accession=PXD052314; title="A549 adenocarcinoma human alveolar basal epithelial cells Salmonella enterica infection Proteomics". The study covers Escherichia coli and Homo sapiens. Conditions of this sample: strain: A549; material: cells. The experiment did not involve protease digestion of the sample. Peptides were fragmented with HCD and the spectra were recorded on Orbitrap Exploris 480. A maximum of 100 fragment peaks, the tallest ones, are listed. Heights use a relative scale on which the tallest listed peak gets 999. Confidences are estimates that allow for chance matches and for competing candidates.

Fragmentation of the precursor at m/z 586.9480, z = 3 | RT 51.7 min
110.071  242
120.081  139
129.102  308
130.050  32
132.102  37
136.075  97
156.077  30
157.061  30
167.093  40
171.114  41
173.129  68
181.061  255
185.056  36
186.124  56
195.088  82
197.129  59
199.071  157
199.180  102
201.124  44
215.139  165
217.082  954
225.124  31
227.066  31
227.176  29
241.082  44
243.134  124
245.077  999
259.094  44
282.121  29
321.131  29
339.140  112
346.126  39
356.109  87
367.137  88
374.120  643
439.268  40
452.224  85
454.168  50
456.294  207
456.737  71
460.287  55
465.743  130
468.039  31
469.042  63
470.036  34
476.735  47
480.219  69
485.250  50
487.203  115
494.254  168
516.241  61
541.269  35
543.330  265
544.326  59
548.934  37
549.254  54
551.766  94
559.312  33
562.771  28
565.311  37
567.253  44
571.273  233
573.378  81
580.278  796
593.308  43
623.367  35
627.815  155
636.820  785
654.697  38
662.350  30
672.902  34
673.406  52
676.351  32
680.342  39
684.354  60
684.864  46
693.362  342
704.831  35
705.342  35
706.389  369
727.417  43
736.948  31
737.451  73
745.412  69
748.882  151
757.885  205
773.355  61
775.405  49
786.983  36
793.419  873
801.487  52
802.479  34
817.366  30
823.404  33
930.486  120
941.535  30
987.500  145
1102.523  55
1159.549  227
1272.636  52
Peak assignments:
132.10	y1 +I
456.29	y4 +PRA
543.33	y5 +S
706.39	y6 +Y
793.42	y7 +S
930.49	y8 +H
465.74	y8²⁺
987.50	y9 +G
494.25	y9²⁺
1102.52	y10 +D
551.77	y10²⁺
1159.55	y11 +G
580.28	y11²⁺
1272.64	y12 +L
636.82	y12²⁺
693.36	y13²⁺ +L
757.89	y14²⁺ +E
245.08	b2 +DE
374.12	b3 +E
487.20	b4 +L
439.27	y4-NH3
775.41	y7-H2O
456.74	y8-H2O²⁺
485.25	y9-H2O²⁺
571.27	y11-H2O²⁺
627.82	y12-H2O²⁺
684.35	y13-H2O²⁺
748.88	y14-H2O²⁺
227.07	b2-H2O
356.11	b3-H2O
217.08	a2
346.13	a3
167.09	internal GH-CO
171.11	internal LG
195.09	internal GH
199.18	internal LL-CO
215.14	internal EL-CO
225.12	internal EL-H2O
227.18	internal LL
241.08	internal EE-H2O
243.13	internal EL
259.09	internal EE
282.12	internal GHS
367.14	internal GDGH
110.07	H immonium
136.08	Y immonium
Assignment: DEELLGDGHSYSPRAI
Confidence: near certain
Mods: none; Molecular formula: C75H115N21O28; Error: +0.1 ppm; Share of listed intensity explained: 75%; Cleavages seen: 12 of 15; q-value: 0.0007; Protein: Proteasome subunit beta type-4 (PSMB4, P28070); Protein's organism: Homo sapiens; Observed mass: 1757.822 Da